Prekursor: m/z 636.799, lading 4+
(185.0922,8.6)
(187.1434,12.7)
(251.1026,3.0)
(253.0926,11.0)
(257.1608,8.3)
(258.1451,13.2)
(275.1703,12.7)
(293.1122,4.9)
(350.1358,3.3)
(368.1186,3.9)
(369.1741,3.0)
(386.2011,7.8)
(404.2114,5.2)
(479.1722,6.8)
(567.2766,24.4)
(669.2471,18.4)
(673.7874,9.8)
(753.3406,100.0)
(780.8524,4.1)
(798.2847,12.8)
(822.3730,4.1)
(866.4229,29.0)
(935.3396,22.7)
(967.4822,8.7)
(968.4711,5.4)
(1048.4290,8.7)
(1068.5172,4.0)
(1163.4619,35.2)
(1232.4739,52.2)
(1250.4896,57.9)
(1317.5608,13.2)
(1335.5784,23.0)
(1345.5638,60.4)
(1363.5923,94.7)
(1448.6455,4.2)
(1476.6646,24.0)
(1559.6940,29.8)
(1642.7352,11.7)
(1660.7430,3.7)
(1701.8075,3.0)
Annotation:
mz,ion
275.1703,y2
404.2114,y3
567.2766,y4
753.3406,y6
866.4229,y7
967.4822,y8
1068.5172,y9
253.0926,b2
368.1186,b3
669.2471,b6
798.2847,b7
935.3396,b8
1048.4290,b9
1163.4619,b10
1250.4896,b11
1476.6646,b13
257.1608,y2-H2O
258.1451,y2-NH3
386.2011,y3-H2O
1232.4739,b11-H2O
1345.5638,b12-H2O
1559.6940,b14-H2O
1660.7430,b15-H2O
293.1122,internal YE
350.1358,internal ADY
Rank 1: HDDSVDEHLDSLLTTIADYEQK
Certainty: high, 99%
Modified residues: none; Molecular formula: C108H166N28O43; Calculated monoisotopic mass: 2543.1664 Da; Intensity explained: 73%; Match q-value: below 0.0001; Protein match: Decapping nuclease (SMACR_04403, A0A8S8ZPW7); Neutral mass: 2543.167 Da; Stretches of unproven order: H1-D2, S4-D6, A17-D18, Q21-K22

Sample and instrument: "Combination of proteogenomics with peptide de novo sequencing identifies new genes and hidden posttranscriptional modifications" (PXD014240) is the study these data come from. The biological source of the sample is Sordaria macrospora. Experimental condition: strain: R19027 (wild type); genotype: wild type; genome: PRJNA391581; material: mycelium; time: 7 days; medium: BMM liquid medium; method: trypsin digestion, pH 8. The proteins were cleaved with trypsin.